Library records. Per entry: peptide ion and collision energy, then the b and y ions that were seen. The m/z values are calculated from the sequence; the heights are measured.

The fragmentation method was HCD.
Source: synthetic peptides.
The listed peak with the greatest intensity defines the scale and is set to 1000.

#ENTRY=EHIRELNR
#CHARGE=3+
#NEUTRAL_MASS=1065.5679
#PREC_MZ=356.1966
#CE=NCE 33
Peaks
• Mz 175.119 Int 200 = y1
• Mz 267.109 Int 80 = b2
• Mz 289.162 Int 160 = y2
• Mz 344.198 Int 390 = y5^2
• Mz 400.741 Int 1000 = y6^2
• Mz 402.246 Int 140 = y3
• Mz 469.270 Int 170 = y7^2
• Mz 531.289 Int 220 = y4

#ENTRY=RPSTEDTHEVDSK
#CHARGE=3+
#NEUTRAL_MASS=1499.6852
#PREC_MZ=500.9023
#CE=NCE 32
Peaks
• Mz 147.113 Int 130 = y1
• Mz 234.145 Int 920 = y2
• Mz 254.161 Int 40 = b2
• Mz 349.172 Int 50 = y3
• Mz 357.674 Int 130 = y6^2
• Mz 394.183 Int 10 = b7^2
• Mz 408.198 Int 250 = y7^2
• Mz 442.241 Int 30 = b4
• Mz 448.240 Int 70 = y4
• Mz 462.712 Int 320 = b8^2
• Mz 465.712 Int 10 = y8^2
• Mz 527.233 Int 570 = b9^2
• Mz 571.283 Int 70 = b5
• Mz 576.768 Int 130 = b10^2
• Mz 577.283 Int 250 = y5
• Mz 634.281 Int 1000 = b11^2
• Mz 672.799 Int 30 = y12^2
• Mz 677.797 Int 60 = b12^2
• Mz 686.310 Int 610 = b6
• Mz 714.342 Int 60 = y6
• Mz 787.358 Int 270 = b7
• Mz 815.389 Int 20 = y7
• Mz 924.417 Int 50 = b8

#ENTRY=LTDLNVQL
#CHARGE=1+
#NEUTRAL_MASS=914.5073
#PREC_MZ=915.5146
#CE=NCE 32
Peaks
• Mz 215.139 Int 210 = b2
• Mz 260.160 Int 280 = y2
• Mz 330.166 Int 1000 = b3
• Mz 359.229 Int 60 = y3
• Mz 443.250 Int 250 = b4
• Mz 557.293 Int 610 = b5
• Mz 656.361 Int 680 = b6
• Mz 784.420 Int 50 = b7

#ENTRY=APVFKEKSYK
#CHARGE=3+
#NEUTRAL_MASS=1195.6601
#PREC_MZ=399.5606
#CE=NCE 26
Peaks
• Mz 147.113 Int 67 = y1
• Mz 169.097 Int 133 = b2
• Mz 391.724 Int 67 = y6^2
• Mz 397.208 Int 33 = y3
• Mz 465.258 Int 500 = y7^2
• Mz 514.792 Int 967 = y8^2
• Mz 525.303 Int 33 = y4
• Mz 563.319 Int 1000 = y9^2
• Mz 654.346 Int 67 = y5
• Mz 782.441 Int 67 = y6
• Mz 929.509 Int 67 = y7

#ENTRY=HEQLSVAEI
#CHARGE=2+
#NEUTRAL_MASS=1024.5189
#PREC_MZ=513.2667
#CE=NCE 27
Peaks
• Mz 132.102 Int 620 = y1
• Mz 261.145 Int 120 = y2
• Mz 267.109 Int 100 = b2
• Mz 298.145 Int 80 = b5^2
• Mz 332.182 Int 70 = y3
• Mz 347.680 Int 100 = b6^2
• Mz 383.198 Int 150 = b7^2
• Mz 395.167 Int 80 = b3
• Mz 508.251 Int 210 = b4
• Mz 595.283 Int 360 = b5
• Mz 694.352 Int 740 = b6
• Mz 765.389 Int 1000 = b7
• Mz 894.432 Int 810 = b8